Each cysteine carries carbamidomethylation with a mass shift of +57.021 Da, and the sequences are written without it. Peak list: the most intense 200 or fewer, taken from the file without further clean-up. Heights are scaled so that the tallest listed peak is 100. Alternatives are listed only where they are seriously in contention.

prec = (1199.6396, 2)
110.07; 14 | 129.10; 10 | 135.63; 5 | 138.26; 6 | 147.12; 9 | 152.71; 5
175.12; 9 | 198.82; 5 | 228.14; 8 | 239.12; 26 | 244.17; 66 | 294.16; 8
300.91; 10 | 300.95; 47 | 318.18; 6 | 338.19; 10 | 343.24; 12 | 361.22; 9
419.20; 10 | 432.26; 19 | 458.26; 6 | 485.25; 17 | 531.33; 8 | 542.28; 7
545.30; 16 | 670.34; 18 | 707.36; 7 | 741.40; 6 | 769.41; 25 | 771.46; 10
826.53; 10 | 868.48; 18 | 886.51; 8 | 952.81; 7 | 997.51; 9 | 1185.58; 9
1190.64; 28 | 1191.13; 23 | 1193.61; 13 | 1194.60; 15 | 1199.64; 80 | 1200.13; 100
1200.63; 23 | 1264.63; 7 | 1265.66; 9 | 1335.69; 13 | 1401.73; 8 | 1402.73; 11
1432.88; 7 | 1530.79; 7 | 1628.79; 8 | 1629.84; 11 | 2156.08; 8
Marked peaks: 147.12 y1, 244.17 y2, 343.24 y3, 458.26 y4, 545.30 y5, 771.46 y7, 886.51 y8, 1401.73 y13, 1530.79 y14, 1629.84 y15, 239.12 b2, 338.19 b3, 485.25 b4, 542.28 b5, 670.34 b6, 769.41 b7, 868.48 b8, 997.51 b9, 1185.58 b11, 707.36 b13^2+, 129.10 y1-H2O, 1190.64 parent-H2O^2+, 1191.13 parent-NH3^2+, 110.07 H immonium, 1402.73 y13 isotope
Best candidate: HTVFGQVVEGMDLVDLISDVPK, near certain
Modifications: none; Formula: C107H172N26O34S; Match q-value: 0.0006; Source protein: Peptidyl-prolyl cis-trans isomerase (BTBSAS_220004, A0A1D2LSK3); Taxon: Brochothrix thermosphacta; Precursor neutral mass: 2397.265 Da

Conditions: Sample conditions: material: bacterial cells; medium: meat simulation medium; time: exponential growth phase. The digesting enzyme was trypsin. The instrument in this experiment was Q Exactive HF-X; ions were fragmented by HCD.